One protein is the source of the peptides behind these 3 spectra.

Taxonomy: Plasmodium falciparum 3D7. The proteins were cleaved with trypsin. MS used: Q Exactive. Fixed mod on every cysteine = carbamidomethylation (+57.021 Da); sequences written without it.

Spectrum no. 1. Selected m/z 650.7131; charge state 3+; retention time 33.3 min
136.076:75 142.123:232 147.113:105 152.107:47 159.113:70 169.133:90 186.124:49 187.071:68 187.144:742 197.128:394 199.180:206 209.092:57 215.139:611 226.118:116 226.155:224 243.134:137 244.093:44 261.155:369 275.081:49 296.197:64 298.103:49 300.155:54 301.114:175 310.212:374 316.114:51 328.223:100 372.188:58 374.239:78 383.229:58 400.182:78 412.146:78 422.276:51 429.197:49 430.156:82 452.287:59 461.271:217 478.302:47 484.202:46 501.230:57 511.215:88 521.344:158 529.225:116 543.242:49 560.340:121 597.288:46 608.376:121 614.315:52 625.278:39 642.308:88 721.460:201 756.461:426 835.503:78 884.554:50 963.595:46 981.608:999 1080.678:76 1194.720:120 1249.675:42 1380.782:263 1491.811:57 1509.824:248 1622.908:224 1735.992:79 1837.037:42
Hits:
* ITILEGENVPKPVVSINK: 0.99
What each peak is:
m/z 147.113: y1 +K
m/z 261.155: y2 +N
m/z 374.239: y3 +I
m/z 461.271: y4 +S
m/z 560.340: y5 +V
m/z 756.461: y7 +PV
m/z 884.554: y8 +K
m/z 981.608: y9 +P
m/z 1080.678: y10 +V
m/z 1194.720: y11 +N
m/z 1380.782: y13 +GE
m/z 1509.824: y14 +E
m/z 1622.908: y15 +L
m/z 1735.992: y16 +I
m/z 1837.037: y17 +T
m/z 215.139: b2 +IT
m/z 328.223: b3 +I
m/z 963.595: y9-H2O
m/z 1491.811: y14-H2O
m/z 197.128: b2-H2O
m/z 310.212: b3-H2O
m/z 187.144: a2
m/z 187.071: int(EG)
m/z 226.155: int(PK)
m/z 243.134: int(LE)
m/z 244.093: int(EN)
m/z 296.197: int(PVV)
m/z 298.103: int(EGE-H2O)
m/z 300.155: int(LEG)
m/z 301.114: int(GEN)
m/z 316.114: int(EGE)
m/z 383.229: int(PVVS)
m/z 400.182: int(GENV)
m/z 422.276: int(VPKP)
m/z 429.197: int(LEGE)
m/z 430.156: int(EGEN)
m/z 521.344: int(PKPVV)
m/z 608.376: int(PKPVVS)

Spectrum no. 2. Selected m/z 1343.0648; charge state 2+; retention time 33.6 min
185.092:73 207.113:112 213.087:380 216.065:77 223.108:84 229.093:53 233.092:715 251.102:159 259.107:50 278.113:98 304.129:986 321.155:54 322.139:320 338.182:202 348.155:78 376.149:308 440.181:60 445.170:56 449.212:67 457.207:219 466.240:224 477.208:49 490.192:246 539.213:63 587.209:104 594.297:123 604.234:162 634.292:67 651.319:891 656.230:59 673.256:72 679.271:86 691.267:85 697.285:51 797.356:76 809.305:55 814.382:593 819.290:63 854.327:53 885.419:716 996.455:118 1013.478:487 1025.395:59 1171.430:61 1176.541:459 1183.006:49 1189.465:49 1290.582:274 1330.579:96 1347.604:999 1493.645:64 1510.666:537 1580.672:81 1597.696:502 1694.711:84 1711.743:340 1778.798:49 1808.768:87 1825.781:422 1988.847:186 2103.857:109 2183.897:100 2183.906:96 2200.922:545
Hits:
* YSAYPDYNNSYGNYQAYGQQYR: 0.99
What each peak is:
m/z 338.182: y2 +YR
m/z 466.240: y3 +Q
m/z 594.297: y4 +Q
m/z 651.319: y5 +G
m/z 814.382: y6 +Y
m/z 885.419: y7 +A
m/z 1013.478: y8 +Q
m/z 1176.541: y9 +Y
m/z 1290.582: y10 +N
m/z 1347.604: y11 +G
m/z 1510.666: y12 +Y
m/z 1597.696: y13 +S
m/z 1711.743: y14 +N
m/z 1825.781: y15 +N
m/z 1988.847: y16 +Y
m/z 2103.857: y17 +D
m/z 2200.922: y18 +P
m/z 251.102: b2 +YS
m/z 322.139: b3 +A
m/z 697.285: b6 +YPD
m/z 321.155: y2-NH3
m/z 449.212: y3-NH3
m/z 634.292: y5-NH3
m/z 797.356: y6-NH3
m/z 996.455: y8-NH3
m/z 1330.579: y11-NH3
m/z 1493.645: y12-NH3
m/z 1580.672: y13-NH3
m/z 1694.711: y14-NH3
m/z 1808.768: y15-NH3
m/z 2183.906: y18-NH3
m/z 233.092: b2-H2O
m/z 304.129: b3-H2O
m/z 679.271: b6-H2O
m/z 223.108: a2
m/z 185.092: int(PD-CO)
m/z 213.087: int(PD)
m/z 229.093: int(NN)
m/z 278.113: int(YN)
m/z 376.149: int(YPD)
m/z 477.208: int(NYQA)
m/z 490.192: int(PDYN)
m/z 539.213: int(YPDY)
m/z 604.234: int(PDYNN)
m/z 691.267: int(PDYNNS)

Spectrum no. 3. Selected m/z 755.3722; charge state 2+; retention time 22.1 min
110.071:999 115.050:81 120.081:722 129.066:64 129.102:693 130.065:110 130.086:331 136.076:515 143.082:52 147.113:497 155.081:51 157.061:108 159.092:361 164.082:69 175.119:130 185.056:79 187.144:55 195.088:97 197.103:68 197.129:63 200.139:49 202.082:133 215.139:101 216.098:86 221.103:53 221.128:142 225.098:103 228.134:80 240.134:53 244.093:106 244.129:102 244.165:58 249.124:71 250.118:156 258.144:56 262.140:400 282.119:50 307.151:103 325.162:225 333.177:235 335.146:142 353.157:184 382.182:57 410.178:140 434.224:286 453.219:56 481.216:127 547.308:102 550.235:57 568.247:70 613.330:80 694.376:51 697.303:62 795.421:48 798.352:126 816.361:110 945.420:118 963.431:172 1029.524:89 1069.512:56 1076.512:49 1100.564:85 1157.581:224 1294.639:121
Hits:
* AGSHGASFTFLTADK: 0.99
What each peak is:
m/z 147.113: y1 +K
m/z 262.140: y2 +D
m/z 333.177: y3 +A
m/z 434.224: y4 +T
m/z 547.308: y5 +L
m/z 694.376: y6 +F
m/z 795.421: y7 +T
m/z 1029.524: y9 +SF
m/z 1100.564: y10 +A
m/z 1157.581: y11 +G
m/z 1294.639: y12 +H
m/z 129.066: b2 +AG
m/z 216.098: b3 +S
m/z 353.157: b4 +H
m/z 410.178: b5 +G
m/z 481.216: b6 +A
m/z 568.247: b7 +S
m/z 816.361: b9 +FT
m/z 963.431: b10 +F
m/z 1076.512: b11 +L
m/z 129.102: y1-H2O
m/z 130.086: y1-NH3
m/z 244.129: y2-H2O
m/z 335.146: b4-H2O
m/z 550.235: b7-H2O
m/z 697.303: b8-H2O
m/z 798.352: b9-H2O
m/z 945.420: b10-H2O
m/z 325.162: a4
m/z 382.182: a5
m/z 453.219: a6
m/z 187.144: int(LT-CO)
m/z 195.088: int(HG)
m/z 197.103: int(SH-CO)
m/z 197.129: int(LT-H2O)
m/z 215.139: int(LT)
m/z 221.128: int(FT-CO)
m/z 225.098: int(SH)
m/z 249.124: int(FT)
m/z 282.119: int(GSH)
m/z 110.071: immonium H
m/z 120.081: immonium F

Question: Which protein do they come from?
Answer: RNA helicase (PF3D7_1445900, Q8IL13).

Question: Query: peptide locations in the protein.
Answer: YSAYPDYNNSYGNYQAYGQQYR (16-37), ITILEGENVPKPVVSINK (100-117), AGSHGASFTFLTADK (454-468).

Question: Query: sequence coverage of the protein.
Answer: 55 of 527 residues; coverage 10%.